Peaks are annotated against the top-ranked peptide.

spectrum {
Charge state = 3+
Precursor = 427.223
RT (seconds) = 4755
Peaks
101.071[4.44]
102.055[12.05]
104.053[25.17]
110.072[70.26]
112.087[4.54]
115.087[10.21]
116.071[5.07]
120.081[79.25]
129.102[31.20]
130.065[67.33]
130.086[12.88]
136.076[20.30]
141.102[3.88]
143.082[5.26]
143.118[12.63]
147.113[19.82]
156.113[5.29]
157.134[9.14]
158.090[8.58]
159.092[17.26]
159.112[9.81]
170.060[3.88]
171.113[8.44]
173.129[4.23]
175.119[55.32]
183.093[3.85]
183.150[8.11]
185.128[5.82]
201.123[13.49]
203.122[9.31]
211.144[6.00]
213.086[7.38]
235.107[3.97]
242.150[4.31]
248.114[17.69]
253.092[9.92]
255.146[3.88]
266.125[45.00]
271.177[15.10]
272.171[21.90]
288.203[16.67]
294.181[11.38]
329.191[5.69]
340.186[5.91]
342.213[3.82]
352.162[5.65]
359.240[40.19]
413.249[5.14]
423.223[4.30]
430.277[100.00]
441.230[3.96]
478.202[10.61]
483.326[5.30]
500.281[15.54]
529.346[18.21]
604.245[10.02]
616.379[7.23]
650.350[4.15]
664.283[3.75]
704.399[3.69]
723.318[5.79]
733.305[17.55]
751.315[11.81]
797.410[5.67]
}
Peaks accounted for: y4 430.277, imm. H 110.072, y1 175.119, b3 266.125, y3 359.240, y5 529.346, b3-18 248.114, b7-18 733.305, imm. W 159.092, y2 288.203, y2-17 271.177, int(VA-28) 143.118, b7 751.315, b5 478.202, int(AA-28) 115.087, int(AI-28) 157.134, y1-17 158.090, int(VA) 171.113, int(PD) 213.086, y6 616.379, int(AI) 185.128, a7 723.318, int(AA) 143.082, y4-17 413.249, imm. R-17 112.087, a2 101.071, int(VAA) 242.150, y3-17 342.213, b6 664.283
Shortlist:
1) GAHPDWSVAAIR, 0.99
Molecular formula: C57H86N18O16
Calculated mass: 1278.6469 Da
Matched intensity: 54%
Bonds covered: 8 of 11
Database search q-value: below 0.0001
Neutral mass: 1278.647 Da

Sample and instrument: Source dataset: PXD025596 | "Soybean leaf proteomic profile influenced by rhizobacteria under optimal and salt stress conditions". This one is from Glycine max. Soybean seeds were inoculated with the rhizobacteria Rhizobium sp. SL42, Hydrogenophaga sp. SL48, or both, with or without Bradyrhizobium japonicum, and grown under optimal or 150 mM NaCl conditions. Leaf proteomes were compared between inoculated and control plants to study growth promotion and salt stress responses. Conditions of this sample: material: leaf; setting: growth chamber, vermiculite; time: 28 days after planting. Cleavage enzyme: trypsin. The mass spectrometer used for acquisition was Q Exactive HF.